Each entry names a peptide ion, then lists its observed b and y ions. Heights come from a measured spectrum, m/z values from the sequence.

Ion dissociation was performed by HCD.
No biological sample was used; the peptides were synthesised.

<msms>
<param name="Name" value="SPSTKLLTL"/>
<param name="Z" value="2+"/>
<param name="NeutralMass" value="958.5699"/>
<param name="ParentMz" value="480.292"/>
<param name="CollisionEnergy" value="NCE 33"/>
<peakList>
  <pt mz="132.102" intensity="67" ann="y1"/>
  <pt mz="185.092" intensity="92" ann="b2"/>
  <pt mz="233.150" intensity="100" ann="y2"/>
  <pt mz="272.124" intensity="9" ann="b3"/>
  <pt mz="307.679" intensity="1" ann="b6++"/>
  <pt mz="346.234" intensity="3" ann="y3"/>
  <pt mz="364.221" intensity="3" ann="b7++"/>
  <pt mz="373.172" intensity="8" ann="b4"/>
  <pt mz="414.745" intensity="4" ann="b8++"/>
  <pt mz="436.776" intensity="91" ann="y8++"/>
  <pt mz="459.318" intensity="2" ann="y4"/>
  <pt mz="501.267" intensity="16" ann="b5"/>
  <pt mz="587.413" intensity="15" ann="y5"/>
  <pt mz="614.351" intensity="39" ann="b6"/>
  <pt mz="688.460" intensity="22" ann="y6"/>
  <pt mz="727.435" intensity="33" ann="b7"/>
  <pt mz="775.492" intensity="55" ann="y7"/>
  <pt mz="828.483" intensity="15" ann="b8"/>
  <pt mz="872.545" intensity="4" ann="y8"/>
</peakList>
</msms>

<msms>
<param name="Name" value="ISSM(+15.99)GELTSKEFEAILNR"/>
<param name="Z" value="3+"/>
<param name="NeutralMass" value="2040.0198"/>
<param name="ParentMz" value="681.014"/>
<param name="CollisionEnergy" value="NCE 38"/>
<peakList>
  <pt mz="175.119" intensity="55" ann="y1"/>
  <pt mz="201.123" intensity="34" ann="b2"/>
  <pt mz="289.162" intensity="26" ann="y2"/>
  <pt mz="402.246" intensity="60" ann="y3"/>
  <pt mz="435.191" intensity="2" ann="b4"/>
  <pt mz="515.330" intensity="38" ann="y4"/>
  <pt mz="560.311" intensity="14" ann="y9++"/>
  <pt mz="586.367" intensity="100" ann="y5"/>
  <pt mz="590.282" intensity="5" ann="b11++"/>
  <pt mz="603.828" intensity="7" ann="y10++"/>
  <pt mz="654.351" intensity="11" ann="y11++"/>
  <pt mz="710.893" intensity="9" ann="y12++"/>
  <pt mz="715.410" intensity="61" ann="y6"/>
  <pt mz="728.337" intensity="3" ann="b13++"/>
  <pt mz="803.925" intensity="12" ann="y14++"/>
  <pt mz="862.478" intensity="92" ann="y7"/>
  <pt mz="964.475" intensity="2" ann="y17++"/>
  <pt mz="991.521" intensity="92" ann="y8"/>
  <pt mz="1119.616" intensity="34" ann="y9"/>
  <pt mz="1206.648" intensity="56" ann="y10"/>
  <pt mz="1307.695" intensity="46" ann="y11"/>
  <pt mz="1420.779" intensity="16" ann="y12"/>
  <pt mz="1606.844" intensity="7" ann="y14"/>
</peakList>
</msms>

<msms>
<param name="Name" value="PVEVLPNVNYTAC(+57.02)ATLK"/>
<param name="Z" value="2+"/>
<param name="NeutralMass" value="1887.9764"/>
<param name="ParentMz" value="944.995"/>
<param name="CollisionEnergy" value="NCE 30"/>
<peakList>
  <pt mz="147.113" intensity="4" ann="y1"/>
  <pt mz="197.128" intensity="35" ann="b2"/>
  <pt mz="260.197" intensity="3" ann="y2"/>
  <pt mz="326.171" intensity="97" ann="b3"/>
  <pt mz="361.245" intensity="3" ann="y3"/>
  <pt mz="425.239" intensity="100" ann="b4"/>
  <pt mz="432.282" intensity="2" ann="y4"/>
  <pt mz="538.324" intensity="27" ann="b5"/>
  <pt mz="592.312" intensity="8" ann="y5"/>
  <pt mz="635.376" intensity="2" ann="b6"/>
  <pt mz="663.349" intensity="8" ann="y6"/>
  <pt mz="676.337" intensity="10" ann="y12++"/>
  <pt mz="732.879" intensity="5" ann="y13++"/>
  <pt mz="764.397" intensity="8" ann="y7"/>
  <pt mz="848.488" intensity="2" ann="b8"/>
  <pt mz="927.460" intensity="7" ann="y8"/>
  <pt mz="1041.503" intensity="14" ann="y9"/>
  <pt mz="1140.572" intensity="3" ann="y10"/>
  <pt mz="1254.615" intensity="5" ann="y11"/>
  <pt mz="1351.667" intensity="96" ann="y12"/>
  <pt mz="1464.752" intensity="16" ann="y13"/>
  <pt mz="1563.820" intensity="5" ann="y14"/>
  <pt mz="1692.863" intensity="3" ann="y15"/>
</peakList>
</msms>

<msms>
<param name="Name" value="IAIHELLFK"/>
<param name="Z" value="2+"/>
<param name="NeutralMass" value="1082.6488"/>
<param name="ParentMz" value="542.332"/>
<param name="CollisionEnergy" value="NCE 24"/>
<peakList>
  <pt mz="147.113" intensity="17" ann="y1"/>
  <pt mz="185.128" intensity="34" ann="b2"/>
  <pt mz="294.181" intensity="17" ann="y2"/>
  <pt mz="298.213" intensity="8" ann="b3"/>
  <pt mz="339.203" intensity="1" ann="b6++"/>
  <pt mz="393.729" intensity="35" ann="y6++"/>
  <pt mz="395.745" intensity="1" ann="b7++"/>
  <pt mz="407.265" intensity="5" ann="y3"/>
  <pt mz="435.271" intensity="9" ann="b4"/>
  <pt mz="450.271" intensity="100" ann="y7++"/>
  <pt mz="469.279" intensity="1" ann="b8++"/>
  <pt mz="485.790" intensity="64" ann="y8++"/>
  <pt mz="520.349" intensity="7" ann="y4"/>
  <pt mz="564.314" intensity="7" ann="b5"/>
  <pt mz="649.392" intensity="21" ann="y5"/>
  <pt mz="677.398" intensity="12" ann="b6"/>
  <pt mz="786.451" intensity="52" ann="y6"/>
  <pt mz="790.482" intensity="17" ann="b7"/>
  <pt mz="899.535" intensity="28" ann="y7"/>
  <pt mz="937.551" intensity="12" ann="b8"/>
  <pt mz="970.572" intensity="10" ann="y8"/>
</peakList>
</msms>

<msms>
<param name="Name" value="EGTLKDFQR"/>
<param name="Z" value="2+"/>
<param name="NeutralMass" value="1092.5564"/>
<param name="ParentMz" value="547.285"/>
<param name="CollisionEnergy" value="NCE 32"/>
<peakList>
  <pt mz="175.119" intensity="21" ann="y1"/>
  <pt mz="187.071" intensity="9" ann="b2"/>
  <pt mz="288.119" intensity="30" ann="b3"/>
  <pt mz="303.178" intensity="7" ann="y2"/>
  <pt mz="347.188" intensity="18" ann="y5++"/>
  <pt mz="401.203" intensity="2" ann="b4"/>
  <pt mz="403.730" intensity="18" ann="y6++"/>
  <pt mz="450.246" intensity="52" ann="y3"/>
  <pt mz="454.253" intensity="20" ann="y7++"/>
  <pt mz="460.230" intensity="1" ann="b8++"/>
  <pt mz="482.764" intensity="39" ann="y8++"/>
  <pt mz="565.273" intensity="100" ann="y4"/>
  <pt mz="644.325" intensity="7" ann="b6"/>
  <pt mz="693.368" intensity="84" ann="y5"/>
  <pt mz="791.393" intensity="2" ann="b7"/>
  <pt mz="806.452" intensity="25" ann="y6"/>
  <pt mz="907.500" intensity="5" ann="y7"/>
  <pt mz="919.452" intensity="2" ann="b8"/>
  <pt mz="964.521" intensity="2" ann="y8"/>
</peakList>
</msms>

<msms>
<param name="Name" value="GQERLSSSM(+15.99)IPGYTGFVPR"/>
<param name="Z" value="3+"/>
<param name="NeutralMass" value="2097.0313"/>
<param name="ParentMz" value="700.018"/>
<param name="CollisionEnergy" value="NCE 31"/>
<peakList>
  <pt mz="175.119" intensity="6" ann="y1"/>
  <pt mz="186.087" intensity="2" ann="b2"/>
  <pt mz="272.172" intensity="8" ann="y2"/>
  <pt mz="315.130" intensity="1" ann="b3"/>
  <pt mz="371.240" intensity="3" ann="y3"/>
  <pt mz="423.209" intensity="1" ann="b8++"/>
  <pt mz="471.231" intensity="1" ann="b4"/>
  <pt mz="496.727" intensity="4" ann="b9++"/>
  <pt mz="497.261" intensity="38" ann="y9++"/>
  <pt mz="518.309" intensity="3" ann="y4"/>
  <pt mz="553.269" intensity="1" ann="b10++"/>
  <pt mz="553.803" intensity="1" ann="y10++"/>
  <pt mz="575.330" intensity="16" ann="y5"/>
  <pt mz="584.315" intensity="3" ann="b5"/>
  <pt mz="630.306" intensity="1" ann="b12++"/>
  <pt mz="671.347" intensity="5" ann="b6"/>
  <pt mz="676.378" intensity="23" ann="y6"/>
  <pt mz="758.379" intensity="4" ann="b7"/>
  <pt mz="839.441" intensity="10" ann="y7"/>
  <pt mz="845.411" intensity="6" ann="b8"/>
  <pt mz="896.462" intensity="21" ann="y8"/>
  <pt mz="956.983" intensity="2" ann="y17++"/>
  <pt mz="992.447" intensity="36" ann="b9"/>
  <pt mz="993.515" intensity="100" ann="y9"/>
  <pt mz="1105.531" intensity="21" ann="b10"/>
</peakList>
</msms>

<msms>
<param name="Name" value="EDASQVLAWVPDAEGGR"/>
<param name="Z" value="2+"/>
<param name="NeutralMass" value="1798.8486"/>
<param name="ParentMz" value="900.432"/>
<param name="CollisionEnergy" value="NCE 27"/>
<peakList>
  <pt mz="175.119" intensity="1" ann="y1"/>
  <pt mz="232.140" intensity="1" ann="y2"/>
  <pt mz="245.077" intensity="1" ann="b2"/>
  <pt mz="289.162" intensity="6" ann="y3"/>
  <pt mz="316.114" intensity="4" ann="b3"/>
  <pt mz="403.146" intensity="2" ann="b4"/>
  <pt mz="418.204" intensity="2" ann="y4"/>
  <pt mz="489.242" intensity="9" ann="y5"/>
  <pt mz="531.205" intensity="9" ann="b5"/>
  <pt mz="604.269" intensity="2" ann="y6"/>
  <pt mz="630.273" intensity="19" ann="b6"/>
  <pt mz="699.362" intensity="2" ann="y13++"/>
  <pt mz="701.321" intensity="100" ann="y7"/>
  <pt mz="743.357" intensity="13" ann="b7"/>
  <pt mz="800.390" intensity="56" ann="y8"/>
  <pt mz="814.394" intensity="19" ann="b8"/>
  <pt mz="986.469" intensity="65" ann="y9"/>
  <pt mz="1000.473" intensity="15" ann="b9"/>
  <pt mz="1057.506" intensity="54" ann="y10"/>
  <pt mz="1099.542" intensity="12" ann="b10"/>
  <pt mz="1170.590" intensity="48" ann="y11"/>
  <pt mz="1269.659" intensity="13" ann="y12"/>
  <pt mz="1397.717" intensity="2" ann="y13"/>
  <pt mz="1484.749" intensity="1" ann="y14"/>
</peakList>
</msms>

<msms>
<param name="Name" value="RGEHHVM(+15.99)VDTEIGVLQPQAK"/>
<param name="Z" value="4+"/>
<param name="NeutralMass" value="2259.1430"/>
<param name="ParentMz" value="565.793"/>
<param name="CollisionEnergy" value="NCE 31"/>
<peakList>
  <pt mz="147.113" intensity="19" ann="y1"/>
  <pt mz="218.150" intensity="5" ann="y2"/>
  <pt mz="342.706" intensity="7" ann="y6++"/>
  <pt mz="432.201" intensity="12" ann="b7++"/>
  <pt mz="443.261" intensity="68" ann="y4"/>
  <pt mz="480.231" intensity="7" ann="b4"/>
  <pt mz="539.248" intensity="18" ann="b9++"/>
  <pt mz="571.320" intensity="17" ann="y5"/>
  <pt mz="589.772" intensity="23" ann="b10++"/>
  <pt mz="654.294" intensity="100" ann="b11++"/>
  <pt mz="684.404" intensity="40" ann="y6"/>
  <pt mz="710.836" intensity="18" ann="b12++"/>
  <pt mz="716.359" intensity="16" ann="b6"/>
  <pt mz="739.346" intensity="80" ann="b13++"/>
  <pt mz="788.880" intensity="16" ann="b14++"/>
  <pt mz="840.494" intensity="24" ann="y8"/>
</peakList>
</msms>

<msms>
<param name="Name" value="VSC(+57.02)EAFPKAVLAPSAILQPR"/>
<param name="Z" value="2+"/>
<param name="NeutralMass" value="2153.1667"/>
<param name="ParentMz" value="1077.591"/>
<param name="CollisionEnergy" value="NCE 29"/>
<peakList>
  <pt mz="175.119" intensity="1" ann="y1"/>
  <pt mz="272.172" intensity="12" ann="y2"/>
  <pt mz="347.138" intensity="3" ann="b3"/>
  <pt mz="400.230" intensity="5" ann="y3"/>
  <pt mz="476.181" intensity="6" ann="b4"/>
  <pt mz="513.314" intensity="4" ann="y4"/>
  <pt mz="547.218" intensity="22" ann="b5"/>
  <pt mz="626.398" intensity="4" ann="y5"/>
  <pt mz="682.425" intensity="3" ann="y13++"/>
  <pt mz="694.286" intensity="20" ann="b6"/>
  <pt mz="697.436" intensity="2" ann="y6"/>
  <pt mz="730.951" intensity="33" ann="y14++"/>
  <pt mz="784.468" intensity="1" ann="y7"/>
  <pt mz="791.339" intensity="2" ann="b7"/>
  <pt mz="804.485" intensity="15" ann="y15++"/>
  <pt mz="840.004" intensity="6" ann="y16++"/>
  <pt mz="881.520" intensity="65" ann="y8"/>
  <pt mz="904.525" intensity="2" ann="y17++"/>
  <pt mz="919.434" intensity="2" ann="b8"/>
  <pt mz="952.557" intensity="35" ann="y9"/>
  <pt mz="984.540" intensity="5" ann="y18++"/>
  <pt mz="990.471" intensity="17" ann="b9"/>
  <pt mz="1028.056" intensity="5" ann="y19++"/>
  <pt mz="1065.641" intensity="43" ann="y10"/>
  <pt mz="1089.540" intensity="14" ann="b10"/>
  <pt mz="1164.710" intensity="30" ann="y11"/>
  <pt mz="1202.624" intensity="7" ann="b11"/>
  <pt mz="1235.747" intensity="29" ann="y12"/>
  <pt mz="1273.661" intensity="9" ann="b12"/>
  <pt mz="1363.842" intensity="8" ann="y13"/>
  <pt mz="1460.895" intensity="100" ann="y14"/>
  <pt mz="1607.963" intensity="9" ann="y15"/>
  <pt mz="1679.000" intensity="3" ann="y16"/>
  <pt mz="1754.951" intensity="1" ann="b17"/>
  <pt mz="1883.010" intensity="2" ann="b18"/>
</peakList>
</msms>

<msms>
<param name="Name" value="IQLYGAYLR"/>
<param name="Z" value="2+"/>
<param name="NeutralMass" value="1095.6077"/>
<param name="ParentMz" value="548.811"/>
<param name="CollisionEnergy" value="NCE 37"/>
<peakList>
  <pt mz="175.119" intensity="19" ann="y1"/>
  <pt mz="242.150" intensity="59" ann="b2"/>
  <pt mz="288.203" intensity="4" ann="y2"/>
  <pt mz="355.234" intensity="6" ann="b3"/>
  <pt mz="371.698" intensity="1" ann="y6++"/>
  <pt mz="451.266" intensity="7" ann="y3"/>
  <pt mz="518.297" intensity="1" ann="b4"/>
  <pt mz="522.303" intensity="6" ann="y4"/>
  <pt mz="579.325" intensity="44" ann="y5"/>
  <pt mz="742.388" intensity="68" ann="y6"/>
  <pt mz="855.472" intensity="100" ann="y7"/>
  <pt mz="983.531" intensity="10" ann="y8"/>
</peakList>
</msms>

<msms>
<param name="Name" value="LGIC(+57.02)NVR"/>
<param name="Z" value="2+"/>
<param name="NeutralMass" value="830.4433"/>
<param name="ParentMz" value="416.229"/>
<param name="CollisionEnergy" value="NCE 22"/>
<peakList>
  <pt mz="171.113" intensity="17" ann="b2"/>
  <pt mz="175.119" intensity="6" ann="y1"/>
  <pt mz="274.187" intensity="2" ann="y2"/>
  <pt mz="274.634" intensity="3" ann="y4++"/>
  <pt mz="284.197" intensity="7" ann="b3"/>
  <pt mz="331.176" intensity="46" ann="y5++"/>
  <pt mz="359.687" intensity="9" ann="y6++"/>
  <pt mz="388.230" intensity="14" ann="y3"/>
  <pt mz="444.228" intensity="2" ann="b4"/>
  <pt mz="548.261" intensity="89" ann="y4"/>
  <pt mz="558.270" intensity="1" ann="b5"/>
  <pt mz="657.339" intensity="1" ann="b6"/>
  <pt mz="661.345" intensity="30" ann="y5"/>
  <pt mz="718.366" intensity="100" ann="y6"/>
</peakList>
</msms>

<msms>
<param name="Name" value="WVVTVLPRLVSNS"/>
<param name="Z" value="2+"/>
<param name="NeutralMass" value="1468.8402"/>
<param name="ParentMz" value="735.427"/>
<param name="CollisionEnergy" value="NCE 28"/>
<peakList>
  <pt mz="220.093" intensity="3" ann="y2"/>
  <pt mz="286.155" intensity="100" ann="b2"/>
  <pt mz="307.125" intensity="4" ann="y3"/>
  <pt mz="385.223" intensity="16" ann="b3"/>
  <pt mz="486.271" intensity="12" ann="b4"/>
  <pt mz="585.340" intensity="5" ann="b5"/>
  <pt mz="675.378" intensity="2" ann="y6"/>
  <pt mz="698.424" intensity="1" ann="b6"/>
  <pt mz="772.431" intensity="71" ann="y7"/>
  <pt mz="885.515" intensity="62" ann="y8"/>
  <pt mz="984.584" intensity="32" ann="y9"/>
  <pt mz="1085.631" intensity="60" ann="y10"/>
  <pt mz="1163.730" intensity="5" ann="b10"/>
  <pt mz="1184.700" intensity="85" ann="y11"/>
  <pt mz="1283.768" intensity="7" ann="y12"/>
</peakList>
</msms>

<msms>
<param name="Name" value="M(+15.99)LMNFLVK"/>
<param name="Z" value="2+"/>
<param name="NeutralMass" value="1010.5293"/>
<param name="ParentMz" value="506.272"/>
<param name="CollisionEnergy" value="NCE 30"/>
<peakList>
  <pt mz="147.113" intensity="100" ann="y1"/>
  <pt mz="246.181" intensity="68" ann="y2"/>
  <pt mz="261.127" intensity="24" ann="b2"/>
  <pt mz="359.265" intensity="25" ann="y3"/>
  <pt mz="392.167" intensity="16" ann="b3"/>
  <pt mz="506.334" intensity="60" ann="y4"/>
  <pt mz="620.377" intensity="79" ann="y5"/>
  <pt mz="653.279" intensity="21" ann="b5"/>
  <pt mz="751.417" intensity="91" ann="y6"/>
  <pt mz="766.363" intensity="14" ann="b6"/>
  <pt mz="864.501" intensity="20" ann="y7"/>
</peakList>
</msms>

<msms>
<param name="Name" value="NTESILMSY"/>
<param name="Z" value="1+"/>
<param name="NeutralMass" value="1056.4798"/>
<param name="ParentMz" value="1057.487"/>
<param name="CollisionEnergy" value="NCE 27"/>
<peakList>
  <pt mz="182.081" intensity="2" ann="y1"/>
  <pt mz="216.098" intensity="85" ann="b2"/>
  <pt mz="269.113" intensity="28" ann="y2"/>
  <pt mz="345.140" intensity="41" ann="b3"/>
  <pt mz="400.154" intensity="16" ann="y3"/>
  <pt mz="432.173" intensity="100" ann="b4"/>
  <pt mz="513.238" intensity="12" ann="y4"/>
  <pt mz="545.257" intensity="77" ann="b5"/>
  <pt mz="626.322" intensity="7" ann="y5"/>
  <pt mz="658.341" intensity="90" ann="b6"/>
  <pt mz="789.381" intensity="16" ann="b7"/>
  <pt mz="876.413" intensity="9" ann="b8"/>
</peakList>
</msms>